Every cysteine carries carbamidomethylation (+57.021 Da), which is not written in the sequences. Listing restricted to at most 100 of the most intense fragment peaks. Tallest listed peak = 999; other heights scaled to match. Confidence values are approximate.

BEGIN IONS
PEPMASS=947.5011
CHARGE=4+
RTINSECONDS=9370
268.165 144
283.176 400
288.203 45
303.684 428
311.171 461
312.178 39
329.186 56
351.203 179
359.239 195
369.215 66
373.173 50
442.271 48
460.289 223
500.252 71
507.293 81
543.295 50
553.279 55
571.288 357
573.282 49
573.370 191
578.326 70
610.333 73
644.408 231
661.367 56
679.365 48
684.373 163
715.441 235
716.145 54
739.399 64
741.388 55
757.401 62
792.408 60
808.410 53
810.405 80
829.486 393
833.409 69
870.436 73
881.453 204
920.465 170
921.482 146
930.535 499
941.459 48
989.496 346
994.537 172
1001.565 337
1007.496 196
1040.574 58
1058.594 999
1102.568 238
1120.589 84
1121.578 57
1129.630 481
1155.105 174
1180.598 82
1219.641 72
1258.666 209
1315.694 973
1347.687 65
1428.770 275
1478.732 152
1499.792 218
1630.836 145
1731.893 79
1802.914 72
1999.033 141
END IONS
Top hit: ALSGLDSLYSIVQMPGGVPVATMAIGEAGATNAALTALR - near certain, 99%
Mass error: +1.5 ppm | Protein: N5-carboxyaminoimidazole ribonucleotide mutase (purE, A0AAX1K792) | Taxon: Streptococcus mutans | Measured neutral mass: 3785.975 Da | Residues the ladder does not order: A1-G4, D6-L8, P15-V18, P19-V20, L38-R39
Marked peaks:
y11	1058.594
y14	1315.694
y9	930.535
y12	1129.630
b4-H2O	311.171
y8	829.486
internal PVATMA	571.288
b10-H2O	989.496
y10	1001.565
y15	1428.770
b11-H2O	1102.568
y7	715.441
y6	644.408
y4	460.289
y16	1499.792
y13	1258.666
b10	1007.496
y3	359.239
y5	573.370
y25^2	1155.105
b9	920.465
b14	1478.732
y17	1630.836
internal PVA	268.165
y21	1999.033
b11	1120.589
internal PGGVPV	507.293
y18	1731.893
b12	1219.641
y19	1802.914
internal PVATM	500.252
b13	1347.687
b8-H2O	739.399
b8	757.401
y11-H2O	1040.574
b4	329.186
y16-H2O^2	741.388
b5	442.271
y2	288.203

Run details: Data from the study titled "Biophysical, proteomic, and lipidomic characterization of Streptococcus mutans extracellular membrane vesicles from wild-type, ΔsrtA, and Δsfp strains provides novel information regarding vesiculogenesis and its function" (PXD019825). Taxonomy: Streptococcus mutans serotype C. Recorded for this sample: material: cytoplasmic membrane; medium: Terleckyj defined medium; genotype: wild type. The digestion used trypsin. Measured on Q Exactive HF.